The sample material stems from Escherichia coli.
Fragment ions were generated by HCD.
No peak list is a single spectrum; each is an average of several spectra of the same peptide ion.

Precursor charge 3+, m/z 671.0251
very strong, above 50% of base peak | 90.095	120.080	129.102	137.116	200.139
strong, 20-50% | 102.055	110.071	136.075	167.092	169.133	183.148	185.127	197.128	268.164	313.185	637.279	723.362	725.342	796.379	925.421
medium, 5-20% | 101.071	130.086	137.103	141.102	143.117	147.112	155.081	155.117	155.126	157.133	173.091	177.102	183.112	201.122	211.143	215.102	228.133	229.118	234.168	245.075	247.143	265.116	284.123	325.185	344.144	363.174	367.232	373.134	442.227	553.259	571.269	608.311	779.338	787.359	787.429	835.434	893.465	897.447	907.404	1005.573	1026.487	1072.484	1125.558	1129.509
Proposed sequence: KVEYPVAVVEGH[Carbamidomethyl]NNATVK 85%
Mods: carbamidomethylation on H12
Chemical formula: C89H143N25O28
Intensity explained: 21%
Backbone bonds with an ion: 5 of 17
Protein: Molybdate-binding protein ModA (modA, P37329)
Position in protein: 217-234
Protein's organism: Escherichia coli
Assigned peaks:
129.102 → y1-H2O
110.071 → H immonium
136.075 → Y immonium
102.055 → E immonium
130.086 → y1-NH3
147.112 → y1
787.429 → b7
211.143 → b2-NH3
897.447 → y8
201.122 → y4-NH3++
1125.558 → y10
1026.487 → y9